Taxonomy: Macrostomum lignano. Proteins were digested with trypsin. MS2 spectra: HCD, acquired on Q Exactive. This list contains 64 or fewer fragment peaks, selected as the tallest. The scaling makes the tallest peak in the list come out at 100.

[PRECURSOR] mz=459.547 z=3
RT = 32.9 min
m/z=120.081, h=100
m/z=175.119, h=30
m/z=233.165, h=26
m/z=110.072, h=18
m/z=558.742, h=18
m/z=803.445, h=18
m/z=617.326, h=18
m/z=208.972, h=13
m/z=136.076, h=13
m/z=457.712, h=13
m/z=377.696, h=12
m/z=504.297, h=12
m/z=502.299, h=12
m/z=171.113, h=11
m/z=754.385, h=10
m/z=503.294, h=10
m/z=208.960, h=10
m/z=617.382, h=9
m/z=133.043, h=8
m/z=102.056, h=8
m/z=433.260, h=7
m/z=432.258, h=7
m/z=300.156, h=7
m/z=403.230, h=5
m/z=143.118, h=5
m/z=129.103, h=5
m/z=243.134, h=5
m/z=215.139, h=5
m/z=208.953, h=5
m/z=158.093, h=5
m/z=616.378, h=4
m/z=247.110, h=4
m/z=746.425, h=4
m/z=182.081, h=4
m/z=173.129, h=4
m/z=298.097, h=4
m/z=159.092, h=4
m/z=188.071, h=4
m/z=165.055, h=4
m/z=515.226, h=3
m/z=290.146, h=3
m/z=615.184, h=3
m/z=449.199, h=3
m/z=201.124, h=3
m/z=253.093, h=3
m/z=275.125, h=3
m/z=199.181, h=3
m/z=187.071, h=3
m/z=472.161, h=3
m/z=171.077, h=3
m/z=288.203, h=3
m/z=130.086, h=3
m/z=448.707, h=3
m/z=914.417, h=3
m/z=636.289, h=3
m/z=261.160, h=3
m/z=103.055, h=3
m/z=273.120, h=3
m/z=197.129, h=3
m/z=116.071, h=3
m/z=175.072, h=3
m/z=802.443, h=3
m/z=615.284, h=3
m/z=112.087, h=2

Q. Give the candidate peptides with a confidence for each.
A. FLSDC(cam)HDVLDR
Probability correct: 0.99
Alternative assignments: nothing close

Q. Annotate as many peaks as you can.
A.
* 175.119 = y1 +R
* 290.146 = y2 +D
* 403.230 = y3 +L
* 502.299 = y4 +V
* 617.326 = y5 +D
* 754.385 = y6 +H
* 377.696 = y6 2+
* 914.417 = y7 +C(cam)
* 457.712 = y7 2+
* 515.226 = y8 2+ +D
* 558.742 = y9 2+ +S
* 615.284 = y10 2+ +L
* 261.160 = b2 +FL
* 158.093 = y1-NH3
* 273.120 = y2-NH3
* 448.707 = y7-H2O 2+
* 449.199 = y7-NH3 2+
* 233.165 = a2
* 173.129 = int(LS-CO)
* 201.124 = int(LS)
* 253.093 = int(HD)
* 298.097 = int(C(cam)H)
* 110.072 = immonium H
* 112.087 = immonium R-NH3
* 120.081 = immonium F
* 133.043 = immonium C(cam)

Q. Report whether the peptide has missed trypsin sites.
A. Count: 0.

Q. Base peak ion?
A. The peak at m/z 120.081 is immonium F: the immonium ion of phenylalanine.